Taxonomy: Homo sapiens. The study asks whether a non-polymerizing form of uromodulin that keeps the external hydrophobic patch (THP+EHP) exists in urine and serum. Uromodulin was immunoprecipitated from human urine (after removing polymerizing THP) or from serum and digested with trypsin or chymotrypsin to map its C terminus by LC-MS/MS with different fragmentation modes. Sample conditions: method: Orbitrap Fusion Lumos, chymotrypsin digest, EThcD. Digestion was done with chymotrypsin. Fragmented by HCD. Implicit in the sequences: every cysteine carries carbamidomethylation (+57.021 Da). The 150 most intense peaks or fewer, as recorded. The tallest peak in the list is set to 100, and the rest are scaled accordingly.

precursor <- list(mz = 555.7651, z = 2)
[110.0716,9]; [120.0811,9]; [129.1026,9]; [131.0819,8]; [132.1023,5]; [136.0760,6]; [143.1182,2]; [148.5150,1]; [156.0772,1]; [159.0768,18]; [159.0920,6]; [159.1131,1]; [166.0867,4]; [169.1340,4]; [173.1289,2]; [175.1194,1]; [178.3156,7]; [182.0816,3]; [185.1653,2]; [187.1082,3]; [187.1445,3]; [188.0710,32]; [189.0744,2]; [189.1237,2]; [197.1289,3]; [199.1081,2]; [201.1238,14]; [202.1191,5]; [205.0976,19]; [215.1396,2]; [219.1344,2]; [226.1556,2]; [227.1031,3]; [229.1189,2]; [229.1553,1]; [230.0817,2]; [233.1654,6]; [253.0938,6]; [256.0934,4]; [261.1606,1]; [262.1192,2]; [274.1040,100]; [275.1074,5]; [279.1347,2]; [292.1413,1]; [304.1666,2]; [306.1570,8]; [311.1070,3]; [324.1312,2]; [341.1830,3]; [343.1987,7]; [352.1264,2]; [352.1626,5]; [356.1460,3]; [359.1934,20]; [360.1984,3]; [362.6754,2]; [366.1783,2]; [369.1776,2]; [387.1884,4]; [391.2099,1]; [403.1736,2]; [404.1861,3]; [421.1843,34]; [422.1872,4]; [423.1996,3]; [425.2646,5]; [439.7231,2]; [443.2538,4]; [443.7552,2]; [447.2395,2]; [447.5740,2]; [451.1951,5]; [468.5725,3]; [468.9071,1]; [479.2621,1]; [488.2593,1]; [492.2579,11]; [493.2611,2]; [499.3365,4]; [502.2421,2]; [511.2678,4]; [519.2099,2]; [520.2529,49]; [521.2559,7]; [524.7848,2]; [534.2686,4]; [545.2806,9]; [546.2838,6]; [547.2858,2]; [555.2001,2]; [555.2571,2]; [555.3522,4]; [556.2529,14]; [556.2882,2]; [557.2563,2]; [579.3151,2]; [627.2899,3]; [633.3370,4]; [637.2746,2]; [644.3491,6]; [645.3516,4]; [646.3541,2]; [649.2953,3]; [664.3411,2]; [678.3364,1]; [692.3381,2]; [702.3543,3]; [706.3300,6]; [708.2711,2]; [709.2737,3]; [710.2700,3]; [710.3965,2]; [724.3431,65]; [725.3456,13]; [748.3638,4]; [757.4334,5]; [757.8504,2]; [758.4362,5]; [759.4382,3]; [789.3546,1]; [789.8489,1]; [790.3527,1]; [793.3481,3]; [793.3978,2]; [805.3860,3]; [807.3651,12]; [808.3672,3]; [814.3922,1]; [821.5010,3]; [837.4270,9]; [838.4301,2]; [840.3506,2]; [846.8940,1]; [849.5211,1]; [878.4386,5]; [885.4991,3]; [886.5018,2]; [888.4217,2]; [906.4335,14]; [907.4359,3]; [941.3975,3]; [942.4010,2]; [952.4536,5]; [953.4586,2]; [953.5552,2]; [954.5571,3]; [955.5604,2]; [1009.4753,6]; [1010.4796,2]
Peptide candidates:
  TGDIPAHDVW (99%)
Modifications: none; Chemical formula: C50H71N13O16; Calculated mass: 1109.5142 Da; Explained intensity: 59%; Cleavages seen: 8 of 9; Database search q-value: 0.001; Protein: Sphingomyelin phosphodiesterase (SMPD1, P17405); Protein's organism: Homo sapiens; Measured neutral mass: 1109.516 Da
Interpreted peaks:
  274.1040 b3
  724.3431 y6
  520.2529 internal PAHDV
  421.1843 internal PAHD
  359.1934 a4
  205.0976 y1
  159.0768 b2
  906.4335 b9
  201.1238 internal DI-CO
  725.3456 y6 M+1
  807.3651 b8
  837.4270 y7
  110.0716 Imm-H
  131.0819 a2
  306.1570 internal PAH
  521.2559 internal PAHDV M+1
  253.0938 internal HD
  159.0920 Imm-W
  1009.4753 y9
  706.3300 y6-H2O
  275.1074 b3 M+1
  952.4536 y8
  352.1626 internal HDV
  878.4386 a9
  387.1884 b4
  422.1872 internal PAHD M+1
  256.0934 b3-H2O
  627.2899 y5
  907.4359 b9 M+1
  404.1861 b8²⁺
  360.1984 a4 M+1
  808.3672 b8 M+1
  423.1996 internal AHDV
  838.4301 y7 M+1
  324.1312 internal AHD
  362.6754 y6²⁺
  229.1189 internal DI
  888.4217 b9-H2O
  953.4586 y8 M+1
  1010.4796 y9 M+1
  692.3381 b7
  304.1666 y2
  369.1776 b4-H2O
  664.3411 a7
  789.3546 b8-H2O
  790.3527 b8-H2O M+1